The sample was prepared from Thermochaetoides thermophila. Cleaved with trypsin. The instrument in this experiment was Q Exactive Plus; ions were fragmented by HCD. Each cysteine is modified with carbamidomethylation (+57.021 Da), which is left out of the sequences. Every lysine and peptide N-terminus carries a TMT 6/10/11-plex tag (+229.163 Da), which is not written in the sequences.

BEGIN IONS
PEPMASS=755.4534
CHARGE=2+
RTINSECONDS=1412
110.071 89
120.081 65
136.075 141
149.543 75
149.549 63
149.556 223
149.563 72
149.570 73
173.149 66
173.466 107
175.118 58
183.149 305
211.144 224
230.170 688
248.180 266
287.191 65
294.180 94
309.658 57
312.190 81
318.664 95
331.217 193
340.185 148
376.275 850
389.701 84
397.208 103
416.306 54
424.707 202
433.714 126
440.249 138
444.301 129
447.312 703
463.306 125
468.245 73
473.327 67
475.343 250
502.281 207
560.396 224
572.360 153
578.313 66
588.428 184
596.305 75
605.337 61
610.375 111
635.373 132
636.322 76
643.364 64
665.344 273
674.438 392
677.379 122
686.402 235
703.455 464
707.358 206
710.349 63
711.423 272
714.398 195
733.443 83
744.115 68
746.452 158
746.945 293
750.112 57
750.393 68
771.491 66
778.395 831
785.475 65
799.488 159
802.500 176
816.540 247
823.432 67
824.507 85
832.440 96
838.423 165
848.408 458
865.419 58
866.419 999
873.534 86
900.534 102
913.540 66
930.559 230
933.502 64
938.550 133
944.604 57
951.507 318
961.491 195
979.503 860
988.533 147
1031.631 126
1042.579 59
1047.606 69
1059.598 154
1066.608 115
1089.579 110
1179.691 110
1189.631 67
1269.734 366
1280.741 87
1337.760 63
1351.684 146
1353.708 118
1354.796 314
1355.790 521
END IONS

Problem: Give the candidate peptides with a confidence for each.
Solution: TLQNITFSK, 99%

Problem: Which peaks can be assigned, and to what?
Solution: 376.28 = y1, 230.17 = tag ion, 746.95 = precursor-NH3 2+, 711.42 = y4, 686.40 = b4, 331.22 = b1, 799.49 = b5, 746.45 = precursor-H2O 2+, 572.36 = b3, 938.55 = y6, 444.30 = b2, 463.31 = y2, 1066.61 = y7, 610.38 = y3, 1179.69 = y8, 900.53 = b6, 824.51 = y5, 1047.61 = b7, 771.49 = a5, 120.08 = imm F, 416.31 = a2